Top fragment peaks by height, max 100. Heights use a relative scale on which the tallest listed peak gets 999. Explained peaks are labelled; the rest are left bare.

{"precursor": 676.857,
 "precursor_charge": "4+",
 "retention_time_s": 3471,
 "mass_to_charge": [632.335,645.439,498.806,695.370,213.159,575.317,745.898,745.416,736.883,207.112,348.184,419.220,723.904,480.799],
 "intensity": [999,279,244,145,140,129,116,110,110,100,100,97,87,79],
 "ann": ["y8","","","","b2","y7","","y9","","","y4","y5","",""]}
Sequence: VLSFSLSEDVRPQDTVSVIGGVAGGSK - 60%

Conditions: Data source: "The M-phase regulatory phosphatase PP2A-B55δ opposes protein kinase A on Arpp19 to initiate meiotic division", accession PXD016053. The sample was taken from Xenopus laevis. Proteins trypsin-digested overnight, desalted on ZipTip C18; nanoLC (50 cm PepMap C18, 98 min gradient) on Q Exactive Plus, full scan 70,000 resolution, HCD Top20 data-dependent MS/MS. The enzyme used for digestion was trypsin. The instrument used was Q Exactive Plus.